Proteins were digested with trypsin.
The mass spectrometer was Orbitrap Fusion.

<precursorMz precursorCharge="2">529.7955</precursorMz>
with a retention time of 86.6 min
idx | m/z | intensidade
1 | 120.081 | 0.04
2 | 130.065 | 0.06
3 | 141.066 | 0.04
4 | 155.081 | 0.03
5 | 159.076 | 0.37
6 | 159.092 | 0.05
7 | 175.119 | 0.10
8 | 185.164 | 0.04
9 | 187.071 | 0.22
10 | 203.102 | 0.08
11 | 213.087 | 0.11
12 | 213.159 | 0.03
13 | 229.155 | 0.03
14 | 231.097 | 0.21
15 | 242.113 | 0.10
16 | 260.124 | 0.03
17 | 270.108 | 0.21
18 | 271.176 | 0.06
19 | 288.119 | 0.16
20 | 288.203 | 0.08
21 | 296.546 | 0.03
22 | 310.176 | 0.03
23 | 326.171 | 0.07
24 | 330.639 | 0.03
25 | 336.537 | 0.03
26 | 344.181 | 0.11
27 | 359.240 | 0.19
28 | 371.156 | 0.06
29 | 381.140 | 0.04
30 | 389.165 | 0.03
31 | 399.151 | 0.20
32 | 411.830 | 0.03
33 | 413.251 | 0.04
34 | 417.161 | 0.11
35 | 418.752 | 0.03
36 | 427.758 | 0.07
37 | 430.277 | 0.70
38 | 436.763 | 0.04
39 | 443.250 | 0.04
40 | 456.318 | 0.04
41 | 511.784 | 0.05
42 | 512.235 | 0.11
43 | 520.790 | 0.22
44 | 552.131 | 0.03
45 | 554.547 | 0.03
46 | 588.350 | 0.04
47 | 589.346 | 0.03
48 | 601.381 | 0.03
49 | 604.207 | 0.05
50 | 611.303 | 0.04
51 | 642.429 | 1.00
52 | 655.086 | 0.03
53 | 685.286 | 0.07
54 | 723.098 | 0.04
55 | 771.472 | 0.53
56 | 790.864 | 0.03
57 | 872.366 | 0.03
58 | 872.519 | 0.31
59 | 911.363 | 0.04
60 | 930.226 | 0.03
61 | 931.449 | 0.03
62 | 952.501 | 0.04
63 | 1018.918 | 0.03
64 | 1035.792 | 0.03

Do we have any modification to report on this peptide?
None to report.

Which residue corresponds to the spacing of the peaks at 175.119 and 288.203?
gap=113.084; residue=leucine or isoleucine (L/I); residue mass=113.084

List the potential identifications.
DATELVAALR (prob. 0.99)

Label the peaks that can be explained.
  159.076 a2
  175.119 y1
  185.164 internal LV-CO
  187.071 b2
  203.102 internal TE-CO
  213.087 internal TE-H2O
  213.159 internal LV
  231.097 internal TE
  260.124 a3
  270.108 b3-H2O
  271.176 y2-NH3
  288.119 b3
  288.203 y2
  326.171 internal TEL-H2O
  344.181 internal TEL
  359.240 y3
  389.165 a4
  399.151 b4-H2O
  413.251 y4-NH3
  417.161 b4
  427.758 y8-H2O 2+
  430.277 y4
  436.763 y8 2+
  443.250 internal TELV
  512.235 b5-H2O
  520.790 prec-H2O 2+
  611.303 b6-H2O
  642.429 y6
  771.472 y7
  872.519 y8